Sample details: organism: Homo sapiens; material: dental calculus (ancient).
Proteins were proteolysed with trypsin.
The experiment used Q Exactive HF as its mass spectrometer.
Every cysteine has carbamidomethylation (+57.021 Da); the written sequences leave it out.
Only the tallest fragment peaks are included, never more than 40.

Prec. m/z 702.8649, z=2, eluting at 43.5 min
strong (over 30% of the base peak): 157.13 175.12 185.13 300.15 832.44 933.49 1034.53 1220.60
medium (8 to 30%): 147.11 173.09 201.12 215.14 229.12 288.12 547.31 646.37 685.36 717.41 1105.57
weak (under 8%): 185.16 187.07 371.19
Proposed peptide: ALDATTN[Deamidated]AVTN[Deamidated]ALK
Confidence in the match: almost certain, 99%
Close rivals: n/a
Modified residues: deamidation on N7 and deamidation on N11
Molecular formula: C59H101N15O24
Monoisotopic mass: 1403.7144 Da
Error: +0.6 ppm
Intensity explained: 92%
Stretches of unproven order: A1-L2, T10-L13
Explained peaks: y1 at 147.11 | a2 at 157.13 | AT internal at 173.09 | b2 at 185.13 | DA internal at 187.07 | VT internal at 201.12 | LD internal at 229.12 | DAT internal at 288.12 | b3 at 300.15 | b4 at 371.19 | y5 at 547.31 | y6 at 646.37 | y7 at 717.41 | y8 at 832.44 | y9 at 933.49 | y10 at 1034.53 | y11 at 1105.57 | y12 at 1220.60